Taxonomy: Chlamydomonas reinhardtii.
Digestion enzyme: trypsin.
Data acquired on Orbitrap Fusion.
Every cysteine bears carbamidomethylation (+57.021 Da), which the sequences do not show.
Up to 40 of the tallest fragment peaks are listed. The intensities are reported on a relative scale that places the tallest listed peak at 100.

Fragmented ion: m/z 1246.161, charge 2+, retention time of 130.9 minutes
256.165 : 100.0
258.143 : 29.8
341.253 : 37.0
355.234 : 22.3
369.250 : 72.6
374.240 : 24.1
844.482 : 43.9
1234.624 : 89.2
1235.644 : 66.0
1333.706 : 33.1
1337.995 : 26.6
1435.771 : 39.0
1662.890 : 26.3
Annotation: 374.240 is y3 +VQK; 844.482 is y8; 1234.624 is y11 +FQD; 1333.706 is y12 +V; 256.165 is b3 +VGV; 369.250 is b4 +L; 258.143 is y2-NH3; 341.253 is a4
Call: VGVLVGTGM(ox)GGLTVFQDGVSNLVQK (fairly confident)
Modified residues: oxidation on M9
Chemical formula: C109H183N29O35S
Protein match: 3-oxoacyl-[acyl-carrier-protein] synthase (CHLRE_11g467723v5, A0A2K3D7U3)
Organism: Chlamydomonas reinhardtii
Order not fixed by the main ion series: V1-V3, V5-T13, F15-D17, G18-L22, V23-K25